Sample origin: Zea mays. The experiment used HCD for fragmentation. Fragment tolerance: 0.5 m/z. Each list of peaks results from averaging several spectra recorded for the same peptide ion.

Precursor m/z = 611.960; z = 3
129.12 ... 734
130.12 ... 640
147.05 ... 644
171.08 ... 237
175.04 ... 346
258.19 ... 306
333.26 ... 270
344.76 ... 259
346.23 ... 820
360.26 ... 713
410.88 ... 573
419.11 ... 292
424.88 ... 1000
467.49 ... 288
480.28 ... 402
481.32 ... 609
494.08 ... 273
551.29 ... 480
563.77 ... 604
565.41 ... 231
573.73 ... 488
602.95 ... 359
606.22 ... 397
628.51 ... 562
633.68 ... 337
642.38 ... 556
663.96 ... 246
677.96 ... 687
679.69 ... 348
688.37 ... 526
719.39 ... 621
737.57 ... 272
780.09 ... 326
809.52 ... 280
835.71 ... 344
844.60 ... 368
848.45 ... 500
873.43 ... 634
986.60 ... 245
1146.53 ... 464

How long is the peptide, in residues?
Residue count: 15.

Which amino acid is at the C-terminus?
Lysine (K).

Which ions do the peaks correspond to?
147.05 y1, 333.26 y3, 480.28 y4, 551.29 y5, 688.37 y6, 344.76 y6^2, 873.43 y8, 986.60 y9, 494.08 y9^2, 419.11 b3, 719.39 b5, 360.26 b5^2, 848.45 b6, 424.88 b6^2, 481.32 b7^2, 1146.53 b9, 573.73 b9^2, 642.38 b10^2, 677.96 b11^2, 780.09 b13^2, 844.60 b14^2, 129.12 y1-18, 606.22 precursor-18^3

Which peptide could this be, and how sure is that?
FDRYHELGQHAFGEK
Estimated probability: 0.99
Alternative assignments: none

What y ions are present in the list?
y1, y3, y4, y5, y6, y8 and y9.

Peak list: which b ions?
b3, b5, b6, b7, b9, b10, b11, b13 and b14.

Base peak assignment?
m/z: 424.88 | Ion: b6^2 | Description: the first 6 residues (FDRYHE), charge 2+